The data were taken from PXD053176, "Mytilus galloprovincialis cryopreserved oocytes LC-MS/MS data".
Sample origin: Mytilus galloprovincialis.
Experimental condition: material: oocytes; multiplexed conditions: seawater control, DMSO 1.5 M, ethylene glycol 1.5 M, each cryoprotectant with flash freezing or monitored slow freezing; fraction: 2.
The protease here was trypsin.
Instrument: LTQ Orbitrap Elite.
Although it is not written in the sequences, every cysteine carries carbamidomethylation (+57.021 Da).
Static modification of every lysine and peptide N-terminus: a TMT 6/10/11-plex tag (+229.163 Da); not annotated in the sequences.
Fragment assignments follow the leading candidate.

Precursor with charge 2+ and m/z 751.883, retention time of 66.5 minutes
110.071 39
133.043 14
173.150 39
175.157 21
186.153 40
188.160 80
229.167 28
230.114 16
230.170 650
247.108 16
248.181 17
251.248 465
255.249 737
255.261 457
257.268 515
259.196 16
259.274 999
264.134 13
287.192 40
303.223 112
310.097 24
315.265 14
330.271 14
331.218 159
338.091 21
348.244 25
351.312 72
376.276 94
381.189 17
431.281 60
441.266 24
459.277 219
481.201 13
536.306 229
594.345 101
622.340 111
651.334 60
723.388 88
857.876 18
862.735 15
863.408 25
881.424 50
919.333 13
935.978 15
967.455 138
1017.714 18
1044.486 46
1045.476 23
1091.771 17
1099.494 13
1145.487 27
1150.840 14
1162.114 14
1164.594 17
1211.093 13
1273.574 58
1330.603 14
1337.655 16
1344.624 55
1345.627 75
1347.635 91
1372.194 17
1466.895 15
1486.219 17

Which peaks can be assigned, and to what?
{"230.17": "tag ion", "536.31": "y2", "459.28": "b2", "331.22": "b1", "967.46": "b6", "303.22": "a1", "622.34": "b3", "594.35": "a3", "376.28": "y1", "431.28": "a2", "651.33": "y3", "881.42": "y5", "1044.49": "y6", "863.41": "y5-H2O", "441.27": "b2-H2O", "133.04": "imm(C(cam))"}

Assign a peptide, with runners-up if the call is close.
* TQYETDCK (confidence 95%)

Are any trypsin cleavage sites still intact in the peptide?
Missed cleavages: none.